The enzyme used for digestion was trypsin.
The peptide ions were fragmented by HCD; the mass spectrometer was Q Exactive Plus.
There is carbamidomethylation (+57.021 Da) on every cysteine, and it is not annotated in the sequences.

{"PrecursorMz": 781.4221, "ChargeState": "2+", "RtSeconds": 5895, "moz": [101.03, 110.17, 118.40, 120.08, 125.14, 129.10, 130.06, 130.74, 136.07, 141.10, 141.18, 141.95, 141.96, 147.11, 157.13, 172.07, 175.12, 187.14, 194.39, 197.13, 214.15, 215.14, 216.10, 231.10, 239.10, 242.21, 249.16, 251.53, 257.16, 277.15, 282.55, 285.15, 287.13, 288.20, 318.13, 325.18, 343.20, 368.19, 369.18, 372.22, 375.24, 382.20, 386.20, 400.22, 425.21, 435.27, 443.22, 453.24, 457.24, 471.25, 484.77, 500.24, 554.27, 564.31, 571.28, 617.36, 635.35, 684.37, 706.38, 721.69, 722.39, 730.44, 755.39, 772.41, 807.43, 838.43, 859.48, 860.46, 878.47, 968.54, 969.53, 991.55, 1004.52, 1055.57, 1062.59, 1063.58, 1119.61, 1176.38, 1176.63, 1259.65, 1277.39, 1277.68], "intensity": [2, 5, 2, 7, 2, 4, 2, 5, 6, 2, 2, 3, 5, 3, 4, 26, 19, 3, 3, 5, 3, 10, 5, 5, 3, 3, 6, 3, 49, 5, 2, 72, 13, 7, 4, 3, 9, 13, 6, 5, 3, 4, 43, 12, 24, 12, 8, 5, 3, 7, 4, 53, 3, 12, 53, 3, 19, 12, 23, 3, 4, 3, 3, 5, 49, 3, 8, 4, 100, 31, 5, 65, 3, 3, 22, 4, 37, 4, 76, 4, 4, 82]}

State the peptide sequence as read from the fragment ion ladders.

A neutral mass of 1560.830 Da follows from the precursor at m/z 781.4221 with charge 2+.

For the y series, read from the C-terminus and start from water plus a proton (19.018):
y1 175.12: +156.10 = R
y2 288.20: +113.08 = L/I
y3 435.27: +147.07 = F
y4 564.31: +129.04 = E
y5 635.35: +71.04 = A
y6 706.38: +71.03 = A
y7 807.43: +101.05 = T
y8 878.47: +71.04 = A
y9 991.55: +113.08 = L/I
y10 1062.59: +71.04 = A
y11 1119.61: +57.02 = G
y12 1176.63: +57.02 = G
y13 1277.68: +101.05 = T
Whole peptide (MH+) minus the last y ion: 284.16 = perhaps Q + R (order unknown)

b series (read from the N-terminus; start 1.007, a proton):
b1 101.03: +100.02 = G with the terminal +43.01
b2 172.07: +71.04 = A
b3 285.15: +113.08 = L/I
b4 386.20: +101.05 = T
b5 443.22: +57.02 = G
b6 500.24: +57.02 = G
b7 571.28: +71.04 = A
b8 684.37: +113.09 = L/I

The peptide matched here is [+43.0058]-GAITGGAIATAAEFLR; its mass is calculated as 1560.826 Da. The masses do not tell L from I, so that choice is not read from the ladders.

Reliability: 0.90
Peaks accounted for:
175.12,y1
288.20,y2
435.27,y3
564.31,y4
635.35,y5
706.38,y6
807.43,y7
878.47,y8
991.55,y9
1062.59,y10
1119.61,y11
1176.63,y12
1277.68,y13
101.03,b1
172.07,b2
285.15,b3
386.20,b4
443.22,b5
500.24,b6
571.28,b7
684.37,b8
860.46,y8-H2O
722.39,y15-H2O^2
368.19,b4-H2O
425.21,b5-H2O
257.16,a3
772.41,p-H2O^2
187.14,internal IT-CO
197.13,internal IT-H2O
215.14,internal IT
216.10,internal TGG
287.13,internal TGGA
343.20,internal AITG
120.08,imm. F